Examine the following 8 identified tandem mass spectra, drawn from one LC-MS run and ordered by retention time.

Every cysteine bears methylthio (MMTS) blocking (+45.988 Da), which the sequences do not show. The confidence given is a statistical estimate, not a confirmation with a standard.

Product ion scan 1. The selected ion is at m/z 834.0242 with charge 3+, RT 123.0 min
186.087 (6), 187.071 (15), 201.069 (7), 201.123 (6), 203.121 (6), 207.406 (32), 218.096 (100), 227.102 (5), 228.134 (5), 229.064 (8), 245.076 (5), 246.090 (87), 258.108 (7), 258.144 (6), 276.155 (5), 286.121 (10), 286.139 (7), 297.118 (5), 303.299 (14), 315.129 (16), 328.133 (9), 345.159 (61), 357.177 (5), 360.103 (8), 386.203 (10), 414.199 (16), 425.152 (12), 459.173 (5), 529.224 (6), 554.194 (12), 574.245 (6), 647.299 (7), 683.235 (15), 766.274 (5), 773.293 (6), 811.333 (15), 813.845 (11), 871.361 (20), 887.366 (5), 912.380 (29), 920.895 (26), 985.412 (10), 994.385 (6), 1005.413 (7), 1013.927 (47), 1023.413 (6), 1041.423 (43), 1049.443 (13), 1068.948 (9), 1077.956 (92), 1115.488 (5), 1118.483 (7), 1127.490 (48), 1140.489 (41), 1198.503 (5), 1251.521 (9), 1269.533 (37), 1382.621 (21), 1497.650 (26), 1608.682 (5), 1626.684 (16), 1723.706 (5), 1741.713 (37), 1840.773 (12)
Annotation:
| m/z | ion |
|---|---|
| 276.155 | y2 +EK |
| 425.152 | y3 +C |
| 554.194 | y4 +E |
| 683.235 | y5 +E |
| 811.333 | y6 +K |
| 912.380 | y7 +T |
| 1041.423 | y8 +E |
| 1140.489 | y9 +V |
| 1269.533 | y10 +E |
| 1382.621 | y11 +L |
| 1497.650 | y12 +D |
| 1626.684 | y13 +E |
| 813.845 | y13 2+ |
| 1741.713 | y14 +D |
| 871.361 | y14 2+ |
| 1840.773 | y15 +V |
| 920.895 | y15 2+ |
| 985.412 | y16 2+ +E |
| 1013.927 | y17 2+ +G |
| 1049.443 | y18 2+ +A |
| 1077.956 | y19 2+ +G |
| 1127.490 | y20 2+ +V |
| 246.090 | b2 +NM |
| 345.159 | b3 +V |
| 258.144 | y2-H2O |
| 1023.413 | y8-H2O |
| 1251.521 | y10-H2O |
| 1608.682 | y13-H2O |
| 1723.706 | y14-H2O |
| 1005.413 | y17-NH3 2+ |
| 1068.948 | y19-H2O 2+ |
| 1118.483 | y20-H2O 2+ |
| 229.064 | b2-NH3 |
| 328.133 | b3-NH3 |
| 218.096 | a2 |
| 186.087 | int(GAG) |
| 187.071 | int(GE) |
| 228.134 | int(VGA) |
| 245.076 | int(DE) |
| 258.108 | int(AGE) |
| 286.139 | int(GEV) |
| 315.129 | int(GAGE) |
| 357.177 | int(AGEV) |
| 360.103 | int(DED) |
| 459.173 | int(VDED) |
Ranking: {"NMVGAGEVDEDLEVETKEECEK via the M+1 peak": "firm"}

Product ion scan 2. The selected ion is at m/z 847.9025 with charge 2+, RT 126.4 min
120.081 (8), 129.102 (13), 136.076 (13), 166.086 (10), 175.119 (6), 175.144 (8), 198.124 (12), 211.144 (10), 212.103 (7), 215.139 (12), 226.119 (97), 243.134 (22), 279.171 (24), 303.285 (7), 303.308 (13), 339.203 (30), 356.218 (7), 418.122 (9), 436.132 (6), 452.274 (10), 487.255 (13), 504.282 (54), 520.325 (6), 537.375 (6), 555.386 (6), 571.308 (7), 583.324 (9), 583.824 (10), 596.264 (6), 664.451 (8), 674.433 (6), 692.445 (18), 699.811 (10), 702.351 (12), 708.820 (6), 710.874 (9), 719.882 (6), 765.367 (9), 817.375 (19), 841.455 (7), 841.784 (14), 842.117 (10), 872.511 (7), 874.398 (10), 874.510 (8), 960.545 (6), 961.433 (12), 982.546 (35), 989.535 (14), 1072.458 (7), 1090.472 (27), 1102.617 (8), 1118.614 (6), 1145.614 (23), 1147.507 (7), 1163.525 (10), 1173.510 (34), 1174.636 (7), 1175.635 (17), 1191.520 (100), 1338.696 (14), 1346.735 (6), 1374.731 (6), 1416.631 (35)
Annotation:
| m/z | ion |
|---|---|
| 166.086 | y1 +F |
| 279.171 | y2 +L |
| 504.282 | y4 +PQ |
| 571.308 | b5 |
| 702.351 | b6 +M |
| 817.375 | b7 +D |
| 874.398 | b8 +G |
| 961.433 | b9 +S |
| 1090.472 | b10 +E |
| 1191.520 | b11 +T |
| 596.264 | b11 2+ |
| 1416.631 | b13 +PQ |
| 708.820 | b13 2+ |
| 765.367 | b14 2+ +L |
| 487.255 | y4-NH3 |
| 1072.458 | b10-H2O |
| 1173.510 | b11-H2O |
| 699.811 | b13-H2O 2+ |
| 1163.525 | a11 |
| 198.124 | int(PQ-CO) |
| 215.139 | int(IE-CO) |
| 226.119 | int(PQ) |
| 243.134 | int(IE) |
| 339.203 | int(PQL) |
| 120.081 | imm. F |
Ranking: {"KIEEAMDGSETPQLF": "firm"}

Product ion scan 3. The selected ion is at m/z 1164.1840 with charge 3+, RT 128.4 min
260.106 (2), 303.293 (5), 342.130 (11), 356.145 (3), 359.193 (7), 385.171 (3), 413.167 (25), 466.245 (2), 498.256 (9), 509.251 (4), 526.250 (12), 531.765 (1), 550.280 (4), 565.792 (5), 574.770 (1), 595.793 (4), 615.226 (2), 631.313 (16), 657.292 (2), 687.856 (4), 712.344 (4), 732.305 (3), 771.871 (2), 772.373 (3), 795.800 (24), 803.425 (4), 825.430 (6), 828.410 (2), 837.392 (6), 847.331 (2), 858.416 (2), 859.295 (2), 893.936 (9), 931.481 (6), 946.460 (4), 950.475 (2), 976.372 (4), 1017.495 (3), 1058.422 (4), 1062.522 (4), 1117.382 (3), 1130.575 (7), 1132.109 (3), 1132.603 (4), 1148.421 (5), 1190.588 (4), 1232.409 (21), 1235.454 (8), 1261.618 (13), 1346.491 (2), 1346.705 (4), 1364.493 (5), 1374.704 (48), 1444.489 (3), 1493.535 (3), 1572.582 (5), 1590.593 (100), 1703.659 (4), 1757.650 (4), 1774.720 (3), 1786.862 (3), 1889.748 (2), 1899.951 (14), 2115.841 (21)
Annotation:
| m/z | ion |
|---|---|
| 359.193 | y3 +PDK |
| 732.305 | y6 +EED |
| 847.331 | y7 +D |
| 976.372 | y8 +E |
| 1148.421 | y10 +GD |
| 1235.454 | y11 +S |
| 1364.493 | y12 +E |
| 1493.535 | y13 +E |
| 1590.593 | y14 +P |
| 795.800 | y14 2+ |
| 1774.720 | y16 +AI |
| 1889.748 | y17 +D |
| 2115.841 | y19 +PE |
| 1058.422 | y19 2+ |
| 550.280 | b5 |
| 803.425 | b8 +PGV |
| 931.481 | b9 +Q |
| 466.245 | b9 2+ |
| 1062.522 | b10 +M |
| 531.765 | b10 2+ |
| 1190.588 | b11 +Q |
| 595.793 | b11 2+ |
| 1261.618 | b12 +A |
| 631.313 | b12 2+ |
| 1374.704 | b13 +I |
| 687.856 | b13 2+ |
| 858.416 | b16 2+ +PED |
| 1786.862 | b17 +A |
| 893.936 | b17 2+ |
| 1899.951 | b18 +I |
| 950.475 | b18 2+ |
| 1346.491 | y12-H2O |
| 1572.582 | y14-H2O |
| 1346.705 | a13 |
| 260.106 | int(QM) |
| 342.130 | int(PED) |
| 356.145 | int(PEE) |
| 413.167 | int(PEDA) |
| 526.250 | int(PEDAI) |
| 615.226 | int(PEESGD) |
Ranking: {"MLPHAPGVQMQAIPEDAIPEESGDEDEEDPDK via the M+1 peak": "firm"}

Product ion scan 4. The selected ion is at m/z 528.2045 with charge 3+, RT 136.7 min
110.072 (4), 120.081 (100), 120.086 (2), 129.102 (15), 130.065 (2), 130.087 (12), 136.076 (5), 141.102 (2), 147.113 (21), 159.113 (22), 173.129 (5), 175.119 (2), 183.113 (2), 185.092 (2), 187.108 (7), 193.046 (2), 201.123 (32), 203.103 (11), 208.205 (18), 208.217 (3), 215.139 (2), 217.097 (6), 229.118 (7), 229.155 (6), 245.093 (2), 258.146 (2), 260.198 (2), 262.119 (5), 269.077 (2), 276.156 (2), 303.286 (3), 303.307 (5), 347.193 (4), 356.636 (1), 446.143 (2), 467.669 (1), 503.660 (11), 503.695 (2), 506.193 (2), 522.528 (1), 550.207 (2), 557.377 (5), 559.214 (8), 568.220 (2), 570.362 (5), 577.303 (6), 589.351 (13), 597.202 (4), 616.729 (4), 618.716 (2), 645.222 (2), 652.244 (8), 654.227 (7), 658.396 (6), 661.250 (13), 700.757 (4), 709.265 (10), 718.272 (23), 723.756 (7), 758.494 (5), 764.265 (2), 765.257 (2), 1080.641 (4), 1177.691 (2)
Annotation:
| m/z | ion |
|---|---|
| 147.113 | y1 +K |
| 276.156 | y2 +E |
| 347.193 | y3 +A |
| 577.303 | y5 +MV |
| 503.695 | y8 2+ +FE[Cation:Ca]D |
| 568.220 | y9 2+ +E |
| 661.250 | y11 2+ +AD |
| 718.272 | y12 2+ +N |
| 262.119 | b2 +FN |
| 129.102 | y1-H2O |
| 130.087 | y1-NH3 |
| 258.146 | y2-H2O |
| 616.729 | y10-H2O 2+ |
| 652.244 | y11-H2O 2+ |
| 709.265 | y12-H2O 2+ |
| 245.093 | b2-NH3 |
| 559.214 | b5-H2O |
| 522.528 | parent-NH3 3+ |
| 120.081 | imm. F |
Ranking: {"FNADEFEDMVAEK with a calcium ion in place of two protons (+37.947 Da); the site is not settled": "good"}

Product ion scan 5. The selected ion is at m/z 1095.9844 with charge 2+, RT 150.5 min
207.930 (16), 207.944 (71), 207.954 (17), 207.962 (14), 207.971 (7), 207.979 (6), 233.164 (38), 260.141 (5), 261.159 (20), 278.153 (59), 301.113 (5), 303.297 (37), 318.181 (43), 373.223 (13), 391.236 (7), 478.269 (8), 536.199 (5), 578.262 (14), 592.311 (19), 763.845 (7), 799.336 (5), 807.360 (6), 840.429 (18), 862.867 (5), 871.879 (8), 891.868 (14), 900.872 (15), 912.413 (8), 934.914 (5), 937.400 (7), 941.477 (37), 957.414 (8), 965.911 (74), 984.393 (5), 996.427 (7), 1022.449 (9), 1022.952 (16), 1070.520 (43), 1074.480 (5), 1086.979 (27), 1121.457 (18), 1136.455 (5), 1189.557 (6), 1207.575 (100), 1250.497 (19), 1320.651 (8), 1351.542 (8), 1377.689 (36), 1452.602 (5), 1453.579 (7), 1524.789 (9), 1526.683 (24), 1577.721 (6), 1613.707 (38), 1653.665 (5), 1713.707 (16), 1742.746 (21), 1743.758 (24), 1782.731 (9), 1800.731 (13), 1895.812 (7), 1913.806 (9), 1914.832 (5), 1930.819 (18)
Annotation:
| m/z | ion |
|---|---|
| 278.153 | y2 +MK |
| 391.236 | y3 +I |
| 478.269 | y4 +S |
| 592.311 | y5 +N |
| 840.429 | y7 +TF |
| 941.477 | y8 +T |
| 1070.520 | y9 +E |
| 1207.575 | y10 +H |
| 1320.651 | y11 +I |
| 1377.689 | y12 +G |
| 1526.683 | y13 +C |
| 763.845 | y13 2+ |
| 1613.707 | y14 +S |
| 807.360 | y14 2+ |
| 1742.746 | y15 +E |
| 871.879 | y15 2+ |
| 937.400 | y16 2+ +M |
| 1930.819 | y17 +G |
| 965.911 | y17 2+ |
| 1022.449 | y18 2+ +L |
| 261.159 | b2 +FL |
| 318.181 | b3 +G |
| 578.262 | b5 +ME |
| 984.393 | b9 |
| 1121.457 | b10 +H |
| 1250.497 | b11 +E |
| 1351.542 | b12 +T |
| 1452.602 | b13 +T |
| 1713.707 | b15 +FN |
| 1800.731 | b16 +S |
| 900.872 | b16 2+ |
| 1913.806 | b17 +I |
| 957.414 | b17 2+ |
| 260.141 | y2-H2O |
| 373.223 | y3-H2O |
| 1189.557 | y10-H2O |
| 862.867 | y15-H2O 2+ |
| 1782.731 | b16-H2O |
| 891.868 | b16-H2O 2+ |
| 1895.812 | b17-H2O |
| 233.164 | a2 |
| 1086.979 | parent-H2O 2+ |
| 1022.952 | y18 2+ M+1 |
| 1743.758 | y15 M+1 |
Ranking: {"FLGMESCGIHETTFNSIMK": "firm"}

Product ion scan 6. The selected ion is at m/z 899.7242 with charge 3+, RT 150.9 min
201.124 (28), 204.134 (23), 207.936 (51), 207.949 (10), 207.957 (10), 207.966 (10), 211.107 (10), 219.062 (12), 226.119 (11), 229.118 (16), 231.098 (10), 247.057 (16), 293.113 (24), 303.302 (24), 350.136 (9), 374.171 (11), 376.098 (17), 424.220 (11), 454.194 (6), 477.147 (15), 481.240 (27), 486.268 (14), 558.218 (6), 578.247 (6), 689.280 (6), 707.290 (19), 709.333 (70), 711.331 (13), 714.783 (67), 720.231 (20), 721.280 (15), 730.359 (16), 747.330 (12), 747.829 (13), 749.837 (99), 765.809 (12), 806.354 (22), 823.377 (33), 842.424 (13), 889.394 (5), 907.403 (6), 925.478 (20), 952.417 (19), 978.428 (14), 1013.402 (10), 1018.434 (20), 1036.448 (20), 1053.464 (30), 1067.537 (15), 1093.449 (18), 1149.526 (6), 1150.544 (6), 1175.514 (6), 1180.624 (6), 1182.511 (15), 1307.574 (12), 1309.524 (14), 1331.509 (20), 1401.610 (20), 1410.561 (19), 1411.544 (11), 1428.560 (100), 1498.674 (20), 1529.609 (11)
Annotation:
| m/z | ion |
|---|---|
| 204.134 | y2 +GK |
| 424.220 | y4 +GY |
| 481.240 | y5 +G |
| 709.333 | y7 +PM |
| 823.377 | y8 +N |
| 952.417 | y9 +E |
| 1053.464 | y10 +T |
| 1182.511 | y11 +E |
| 1331.509 | y12 +C |
| 229.118 | b2 +EV |
| 578.247 | b5 +YEG |
| 707.290 | b6 +E |
| 806.354 | b7 +V |
| 907.403 | b8 +T |
| 1036.448 | b9 +E |
| 1149.526 | b10 +L |
| 211.107 | b2-H2O |
| 374.171 | b3-H2O |
| 689.280 | b6-H2O |
| 889.394 | b8-H2O |
| 1018.434 | b9-H2O |
| 201.124 | a2 |
| 350.136 | int(YEG) |
Ranking: {"EVYEGEVTELTP[Oxidation]CETENPMGGYGK via the M+3 peak": "good"}

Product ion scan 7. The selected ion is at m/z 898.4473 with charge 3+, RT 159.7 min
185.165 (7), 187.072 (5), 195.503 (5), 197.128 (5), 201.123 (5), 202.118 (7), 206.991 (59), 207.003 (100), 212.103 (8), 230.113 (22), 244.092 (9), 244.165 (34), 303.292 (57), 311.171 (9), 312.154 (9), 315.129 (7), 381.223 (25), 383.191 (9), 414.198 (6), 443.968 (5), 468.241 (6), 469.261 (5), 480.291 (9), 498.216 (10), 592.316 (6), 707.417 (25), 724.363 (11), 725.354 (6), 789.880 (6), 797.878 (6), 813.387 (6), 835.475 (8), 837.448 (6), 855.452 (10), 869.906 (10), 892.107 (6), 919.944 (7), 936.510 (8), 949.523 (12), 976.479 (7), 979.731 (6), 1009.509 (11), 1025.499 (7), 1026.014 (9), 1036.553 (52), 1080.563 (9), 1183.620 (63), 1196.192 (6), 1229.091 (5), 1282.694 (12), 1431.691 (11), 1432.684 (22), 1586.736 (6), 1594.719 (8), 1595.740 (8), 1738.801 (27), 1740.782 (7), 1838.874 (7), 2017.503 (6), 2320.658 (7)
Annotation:
| m/z | ion |
|---|---|
| 244.165 | y2 +PK |
| 381.223 | y3 +H |
| 480.291 | y4 +V |
| 707.417 | y7 +GGL |
| 835.475 | y8 +Q |
| 949.523 | y9 +N |
| 1036.553 | y10 +S |
| 1183.620 | y11 +F |
| 592.316 | y11 2+ |
| 1282.694 | y12 +V |
| 1431.691 | y13 +C |
| 797.878 | y14 2+ +Y |
| 1738.801 | y16 +GS |
| 869.906 | y16 2+ |
| 1025.499 | y19 2+ +VLV |
| 230.113 | b2 +QT |
| 855.452 | b8 |
| 212.103 | b2-H2O |
| 311.171 | b3-H2O |
| 312.154 | b3-NH3 |
| 383.191 | b4-NH3 |
| 498.216 | b5-NH3 |
| 724.363 | b7-H2O |
| 725.354 | b7-NH3 |
| 837.448 | b8-H2O |
| 936.510 | b9-H2O |
| 1080.563 | b11-H2O |
| 202.118 | a2 |
| 892.107 | parent-H2O 3+ |
| 187.072 | int(AD) |
| 201.123 | int(TV) |
| 244.092 | int(DQ) |
| 315.129 | int(ADQ) |
| 414.198 | int(VADQ) |
| 1432.684 | y13 M+1 |
Ranking: {"QTVADQVLVGSYCVFSNQGGLVHPK via the M+1 peak": "firm"}

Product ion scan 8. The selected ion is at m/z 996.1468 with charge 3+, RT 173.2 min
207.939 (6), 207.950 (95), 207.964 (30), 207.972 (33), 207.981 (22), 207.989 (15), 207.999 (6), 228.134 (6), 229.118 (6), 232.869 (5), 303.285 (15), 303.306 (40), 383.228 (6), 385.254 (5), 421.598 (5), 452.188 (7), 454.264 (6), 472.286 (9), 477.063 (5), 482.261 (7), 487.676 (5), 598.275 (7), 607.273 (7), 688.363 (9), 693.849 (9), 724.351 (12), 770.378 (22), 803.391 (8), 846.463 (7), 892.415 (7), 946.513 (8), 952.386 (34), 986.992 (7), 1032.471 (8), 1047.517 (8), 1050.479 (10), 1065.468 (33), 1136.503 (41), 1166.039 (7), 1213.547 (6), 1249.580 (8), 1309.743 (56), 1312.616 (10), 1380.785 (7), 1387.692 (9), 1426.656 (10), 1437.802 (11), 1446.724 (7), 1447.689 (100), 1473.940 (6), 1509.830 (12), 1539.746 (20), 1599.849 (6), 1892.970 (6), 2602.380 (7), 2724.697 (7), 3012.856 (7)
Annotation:
| m/z | ion |
|---|---|
| 385.254 | y3 +PLR |
| 472.286 | y4 +S |
| 688.363 | y6 +TD |
| 803.391 | y7 +N[Deamidated] |
| 952.386 | y8 +C |
| 1065.468 | y9 +L |
| 1136.503 | y10 +A |
| 1249.580 | y11 +I |
| 1447.689 | y13 +PT |
| 724.351 | y13 2+ |
| 452.188 | b4 |
| 892.415 | b8 |
| 1050.479 | b10 +AS |
| 1213.547 | b11 +Y |
| 607.273 | b11 2+ |
| 1312.616 | b12 +V |
| 1426.656 | b13 +N |
| 1539.746 | b14 +L |
| 770.378 | b14 2+ |
| 228.134 | y4-NH3 2+ |
| 1032.471 | b10-H2O |
| 598.275 | b11-H2O 2+ |
| 383.228 | int(PTIA) |
Ranking: {"ADHQPLTEASYVNLPTIALCN[Deamidated]TDSPLR": "firm"}

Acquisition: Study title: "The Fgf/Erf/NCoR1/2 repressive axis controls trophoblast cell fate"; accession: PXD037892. The biological source of the sample is Mus musculus. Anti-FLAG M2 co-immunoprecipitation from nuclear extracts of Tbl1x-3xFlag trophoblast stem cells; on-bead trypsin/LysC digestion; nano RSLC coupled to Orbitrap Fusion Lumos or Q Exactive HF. Conditions of this sample: strain: TSGFP trophoblast stem cell line; material: trophoblast stem cells; genotype: Tbl1x-3xFlag overexpression; treatment: PD0325901; dose: 3 µM; extract: anti-FLAG co-immunoprecipitation of nuclear extract, on-bead digest; method: Q Exactive HF. Digestion enzyme: trypsin. The peptide ions were fragmented by HCD.